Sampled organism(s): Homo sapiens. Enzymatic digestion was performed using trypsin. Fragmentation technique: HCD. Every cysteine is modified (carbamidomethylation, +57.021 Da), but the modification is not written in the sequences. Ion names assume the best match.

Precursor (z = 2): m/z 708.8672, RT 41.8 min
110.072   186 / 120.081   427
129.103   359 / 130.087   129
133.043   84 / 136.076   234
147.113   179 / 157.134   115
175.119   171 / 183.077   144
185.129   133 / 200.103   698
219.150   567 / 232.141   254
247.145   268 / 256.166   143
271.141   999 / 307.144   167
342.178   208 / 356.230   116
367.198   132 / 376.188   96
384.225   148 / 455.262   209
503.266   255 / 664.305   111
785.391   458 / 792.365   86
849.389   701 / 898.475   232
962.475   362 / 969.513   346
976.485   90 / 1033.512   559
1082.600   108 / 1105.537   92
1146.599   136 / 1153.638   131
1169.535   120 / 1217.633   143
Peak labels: 175.119: y1 +R, 232.141: y2 +G, 664.305: y6, 792.365: y7 +Q, 849.389: y8 +G, 962.475: y9 +I, 1033.512: y10 +A, 1146.599: y11 +I, 1217.633: y12 +A, 200.103: b2 +AQ, 271.141: b3 +A, 384.225: b4 +I, 455.262: b5 +A, 785.391: y8-CH4SO, 898.475: y9-CH4SO, 969.513: y10-CH4SO, 1082.600: y11-CH4SO, 1153.638: y12-CH4SO, 183.077: b2-NH3, 367.198: b4-NH3, 356.230: a4, 157.134: int(AI-CO), 185.129: int(AI), 256.166: int(AIA)
Best match: AQAIAIGQAM[Oxidation]VDGR
Confidence: 99%
Modified residues: oxidation on M10; Matched intensity: 66%; Bond coverage: 9 of 13; Protein match: 1-phosphatidylinositol 3-phosphate 5-kinase (PIKFYVE, Q9Y2I7); Protein's organism: Homo sapiens; Precursor neutral mass: 1415.720 Da; Order not fixed by the main ion series: A1-Q2, A9-D12